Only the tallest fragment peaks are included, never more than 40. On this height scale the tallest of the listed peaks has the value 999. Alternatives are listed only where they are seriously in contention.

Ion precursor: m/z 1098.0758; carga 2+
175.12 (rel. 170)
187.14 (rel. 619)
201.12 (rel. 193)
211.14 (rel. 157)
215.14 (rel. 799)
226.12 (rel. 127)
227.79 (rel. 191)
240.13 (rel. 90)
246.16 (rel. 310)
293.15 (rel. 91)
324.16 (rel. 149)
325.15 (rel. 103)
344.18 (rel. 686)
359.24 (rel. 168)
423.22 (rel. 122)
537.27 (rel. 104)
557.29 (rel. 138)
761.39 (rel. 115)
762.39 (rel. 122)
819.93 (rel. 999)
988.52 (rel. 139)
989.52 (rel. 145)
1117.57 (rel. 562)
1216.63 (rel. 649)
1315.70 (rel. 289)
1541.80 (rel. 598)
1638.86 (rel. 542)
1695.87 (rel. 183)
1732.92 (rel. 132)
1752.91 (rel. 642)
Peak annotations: 175.12 -> y(1) +R, 246.16 -> y(2) +A, 359.24 -> y(3) +L, 761.39 -> y(6) +C[Carbamidomethyl]EL, 988.52 -> y(8) +NL, 1117.57 -> y(9) +E, 1216.63 -> y(10) +V, 1315.70 -> y(11) +V, 1541.80 -> y(13) +PE, 1638.86 -> y(14) +P, 819.93 -> y(14)++, 1695.87 -> y(15) +G, 1752.91 -> y(16) +G, 215.14 -> b(2) +TL, 344.18 -> b(3) +E, 557.29 -> b(6) +VGG, 762.39 -> y(13)-H2O++, 187.14 -> a(2), 324.16 -> int(PPE), 423.22 -> int(PPEV), 989.52 -> y(8) 13C
Rank 1: TLEVGGPPEVVENLC[Carbamidomethyl]ELLAR (high, 99%)
Modifications: carbamidomethylation on C15; Elemental formula: C95H159N25O32S; Precursor mass error: +3.0 ppm; Share of listed intensity explained: 87%; Backbone bonds with an ion: 14 of 19; Taxon: Myxococcus xanthus

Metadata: Sample organism: Myxococcus xanthus DK 1622. Sample conditions: strain: DK1622 derivative. Protease for the digest: trypsin. Instrument used: Q Exactive.